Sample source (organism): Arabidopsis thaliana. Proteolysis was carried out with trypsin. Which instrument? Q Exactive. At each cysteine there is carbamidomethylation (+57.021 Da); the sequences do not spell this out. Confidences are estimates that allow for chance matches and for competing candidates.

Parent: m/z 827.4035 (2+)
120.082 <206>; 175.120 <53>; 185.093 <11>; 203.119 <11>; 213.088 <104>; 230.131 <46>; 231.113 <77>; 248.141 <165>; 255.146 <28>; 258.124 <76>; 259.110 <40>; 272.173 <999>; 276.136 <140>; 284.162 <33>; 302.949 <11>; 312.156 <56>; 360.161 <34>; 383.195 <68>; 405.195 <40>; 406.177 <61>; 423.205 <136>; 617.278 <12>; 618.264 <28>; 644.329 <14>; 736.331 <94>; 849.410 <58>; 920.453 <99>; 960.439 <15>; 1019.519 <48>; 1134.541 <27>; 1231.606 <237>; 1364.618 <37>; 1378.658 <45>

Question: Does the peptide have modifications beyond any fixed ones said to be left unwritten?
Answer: No modification to report.

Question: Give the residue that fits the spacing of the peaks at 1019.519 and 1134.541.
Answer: Here the gap is 115.022, a match for aspartate (D) with its residue mass of 115.027.

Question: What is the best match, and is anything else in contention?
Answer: {"QFFPDVAIGYEDPR": "99%"}

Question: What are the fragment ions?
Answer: {"y1": 175.120, "y2": 272.173, "y6": 736.331, "y7": 849.410, "y8": 920.453, "y9": 1019.519, "y10": 1134.541, "y11": 1231.606, "b2": 276.136, "b3": 423.205, "y2-NH3": 255.146, "b2-H2O": 258.124, "b2-NH3": 259.110, "b3-H2O": 405.195, "b3-NH3": 406.177, "b5-H2O": 617.278, "b5-NH3": 618.264, "b12-H2O": 1364.618, "a2": 248.141, "int PD-CO": 185.093, "int PD": 213.088, "int PDV": 312.156, "int PDVA": 383.195, "imm F": 120.082}

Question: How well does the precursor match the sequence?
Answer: Expected m/z 827.3990; deviation +5.4 ppm.

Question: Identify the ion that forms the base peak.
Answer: That's y2 at m/z 272.173, in other words the last 2 residues (PR), charge 1+.